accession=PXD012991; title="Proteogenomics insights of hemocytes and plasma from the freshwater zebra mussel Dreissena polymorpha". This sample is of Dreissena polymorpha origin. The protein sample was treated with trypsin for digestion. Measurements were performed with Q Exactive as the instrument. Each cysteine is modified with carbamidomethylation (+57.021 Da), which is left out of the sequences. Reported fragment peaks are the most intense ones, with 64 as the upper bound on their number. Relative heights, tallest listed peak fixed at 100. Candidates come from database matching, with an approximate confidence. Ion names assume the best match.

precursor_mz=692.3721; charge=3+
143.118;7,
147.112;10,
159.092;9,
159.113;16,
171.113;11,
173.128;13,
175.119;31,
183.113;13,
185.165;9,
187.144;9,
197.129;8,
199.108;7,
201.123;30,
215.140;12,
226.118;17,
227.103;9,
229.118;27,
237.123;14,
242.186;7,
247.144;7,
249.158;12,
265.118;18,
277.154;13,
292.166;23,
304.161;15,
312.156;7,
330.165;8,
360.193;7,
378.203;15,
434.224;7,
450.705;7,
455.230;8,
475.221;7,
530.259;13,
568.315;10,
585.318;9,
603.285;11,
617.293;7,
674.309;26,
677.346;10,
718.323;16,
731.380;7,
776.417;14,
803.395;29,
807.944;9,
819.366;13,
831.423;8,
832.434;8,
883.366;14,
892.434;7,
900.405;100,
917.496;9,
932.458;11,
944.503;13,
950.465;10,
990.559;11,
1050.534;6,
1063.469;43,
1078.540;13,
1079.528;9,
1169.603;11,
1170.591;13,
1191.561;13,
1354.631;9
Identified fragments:
147.112  y1 +K
434.224  y4 +SAE
677.346  y6 +DK
776.417  y7 +V
242.186  b2 +LK
330.165  y3-NH3
159.092  imm(W)
Possible peptides:
* LKSLAEQWETLVDKSAEK: 90%
Modified residues: none
Matched intensity: 7%
Backbone bonds with an ion: 5 of 17
Measured neutral mass: 2074.094 Da
Order not shown by the fragments: L1-K2, S3-L11, D13-K14, S15-E17
Apparently also in the isolation window: LDITYLYKYPEGSPEER, charge 3, m/z 691.68; its peaks: y1 175.119, b2 229.118, y2 304.161, y4 530.259, y5 617.293, y6 674.309, y8 900.405, y9 1063.469, y10 1191.561, y11 1354.631